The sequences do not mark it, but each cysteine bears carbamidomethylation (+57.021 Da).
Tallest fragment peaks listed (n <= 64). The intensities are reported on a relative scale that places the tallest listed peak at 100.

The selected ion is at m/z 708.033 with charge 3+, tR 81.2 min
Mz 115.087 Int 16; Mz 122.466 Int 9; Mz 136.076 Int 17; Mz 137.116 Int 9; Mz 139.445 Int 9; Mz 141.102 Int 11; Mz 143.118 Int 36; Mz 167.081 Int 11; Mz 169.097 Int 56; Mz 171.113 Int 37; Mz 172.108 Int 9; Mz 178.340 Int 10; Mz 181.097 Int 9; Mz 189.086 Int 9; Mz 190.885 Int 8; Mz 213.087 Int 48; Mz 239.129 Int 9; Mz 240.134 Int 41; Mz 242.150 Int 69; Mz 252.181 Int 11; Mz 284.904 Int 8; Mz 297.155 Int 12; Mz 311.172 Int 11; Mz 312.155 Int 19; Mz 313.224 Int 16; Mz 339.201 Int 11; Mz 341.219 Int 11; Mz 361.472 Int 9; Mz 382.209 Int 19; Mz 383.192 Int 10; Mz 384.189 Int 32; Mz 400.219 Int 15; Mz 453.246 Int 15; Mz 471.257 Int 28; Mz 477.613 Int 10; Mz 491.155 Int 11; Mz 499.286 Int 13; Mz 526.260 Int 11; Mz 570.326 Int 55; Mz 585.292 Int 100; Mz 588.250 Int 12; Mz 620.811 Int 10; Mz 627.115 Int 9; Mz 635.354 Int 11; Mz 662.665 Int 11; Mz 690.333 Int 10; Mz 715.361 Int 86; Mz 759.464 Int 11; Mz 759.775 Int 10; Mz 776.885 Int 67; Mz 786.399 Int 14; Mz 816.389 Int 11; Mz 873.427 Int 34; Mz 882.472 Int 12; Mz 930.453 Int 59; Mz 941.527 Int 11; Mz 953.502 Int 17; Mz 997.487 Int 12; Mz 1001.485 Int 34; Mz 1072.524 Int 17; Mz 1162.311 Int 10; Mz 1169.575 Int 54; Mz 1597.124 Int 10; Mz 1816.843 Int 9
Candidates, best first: {"AVAVSAAPGSAAPAAGSAPAAAEEK": "99%"}
Modified residues: none | Formula: C90H148N26O33 | Monoisotopic mass: 2121.0702 Da | Share of listed intensity explained: 65% | Protein match: Large ribosomal subunit protein P2 (RPLP2, P05387) | Protein's organism: Homo sapiens | Observed mass: 2121.077 Da
Assignments:
Mz 115.087 Int 16 ?; Mz 122.466 Int 9 ?; Mz 136.076 Int 17 ?; Mz 137.116 Int 9 ?; Mz 139.445 Int 9 ?; Mz 141.102 Int 11 int. AP-CO; Mz 143.118 Int 36 a2; Mz 167.081 Int 11 ?; Mz 169.097 Int 56 int. AP; Mz 171.113 Int 37 b2; Mz 172.108 Int 9 ?; Mz 178.340 Int 10 ?; Mz 181.097 Int 9 ?; Mz 189.086 Int 9 ?; Mz 190.885 Int 8 ?; Mz 213.087 Int 48 ?; Mz 239.129 Int 9 ?; Mz 240.134 Int 41 int. AAP; Mz 242.150 Int 69 b3; Mz 252.181 Int 11 ?; Mz 284.904 Int 8 ?; Mz 297.155 Int 12 int. AAPG; Mz 311.172 Int 11 int. AAPA; Mz 312.155 Int 19 ?; Mz 313.224 Int 16 a4; Mz 339.201 Int 11 ?; Mz 341.219 Int 11 b4; Mz 361.472 Int 9 ?; Mz 382.209 Int 19 ?; Mz 383.192 Int 10 ?; Mz 384.189 Int 32 int. PGSAA; Mz 400.219 Int 15 ?; Mz 453.246 Int 15 ?; Mz 471.257 Int 28 ?; Mz 477.613 Int 10 ?; Mz 491.155 Int 11 ?; Mz 499.286 Int 13 b6; Mz 526.260 Int 11 ?; Mz 570.326 Int 55 b7; Mz 585.292 Int 100 y13(2+); Mz 588.250 Int 12 ?; Mz 620.811 Int 10 y14(2+); Mz 627.115 Int 9 ?; Mz 635.354 Int 11 ?; Mz 662.665 Int 11 ?; Mz 690.333 Int 10 ?; Mz 715.361 Int 86 y7; Mz 759.464 Int 11 ?; Mz 759.775 Int 10 ?; Mz 776.885 Int 67 y18(2+); Mz 786.399 Int 14 y8; Mz 816.389 Int 11 ?; Mz 873.427 Int 34 y9; Mz 882.472 Int 12 b11; Mz 930.453 Int 59 y10; Mz 941.527 Int 11 ?; Mz 953.502 Int 17 b12; Mz 997.487 Int 12 ?; Mz 1001.485 Int 34 y11; Mz 1072.524 Int 17 y12; Mz 1162.311 Int 10 ?; Mz 1169.575 Int 54 y13; Mz 1597.124 Int 10 ?; Mz 1816.843 Int 9 ?

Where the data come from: The sample material stems from Homo sapiens. Sample conditions: material: cells; strain: 143B.TK- and its rho0 derivative (mixed); method: SILAC labelling, Q Exactive; silac mix: rho0 cells versus parental 143B.TK- cells. Fragmentation type: HCD.